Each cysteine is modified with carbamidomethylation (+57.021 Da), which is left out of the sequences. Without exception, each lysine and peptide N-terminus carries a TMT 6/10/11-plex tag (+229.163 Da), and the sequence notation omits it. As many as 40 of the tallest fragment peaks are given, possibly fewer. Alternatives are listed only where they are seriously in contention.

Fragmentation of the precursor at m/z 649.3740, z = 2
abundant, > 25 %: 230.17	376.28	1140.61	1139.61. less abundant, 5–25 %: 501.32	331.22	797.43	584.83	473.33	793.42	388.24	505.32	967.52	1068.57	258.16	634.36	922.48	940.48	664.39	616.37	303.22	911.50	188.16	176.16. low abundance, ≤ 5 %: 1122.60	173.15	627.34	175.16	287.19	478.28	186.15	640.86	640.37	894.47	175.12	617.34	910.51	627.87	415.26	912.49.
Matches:
#1 TGIYEEK (99%)
PTMs: only the fixed ones; Elemental formula: C53[13C]8H98N10[15N]2O18; Calculated mass: 1296.7331 Da; Precursor mass error: +0.3 ppm; Cleavages seen: 6 of 6; Taxon: Homo sapiens; Measured neutral mass: 1296.733 Da; Residues whose order the peaks leave open: none
Peak assignments: y1 376.28; y2 505.32; y3 634.36; y4 797.43; y5 910.51; y6 967.52; b1 331.22; b2 388.24; b3 501.32; b4 664.39; b5 793.42; b6 922.48; y3-NH3 617.34; a1 303.22; a3 473.33; a6 894.47; precursor-H2O(2+) 640.37; precursor-NH3(2+) 640.86; whole tag 230.17

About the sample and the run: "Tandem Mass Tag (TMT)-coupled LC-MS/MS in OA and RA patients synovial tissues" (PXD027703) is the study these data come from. The sample was obtained from Homo sapiens. Sample conditions: run type: fraction series; material: synovial tissue; mixed groups: rheumatoid arthritis pools and osteoarthritis pools; extract: high pH reversed-phase peptide fraction. Cleaved with trypsin. Precursors were fragmented using HCD; instrument: Q Exactive.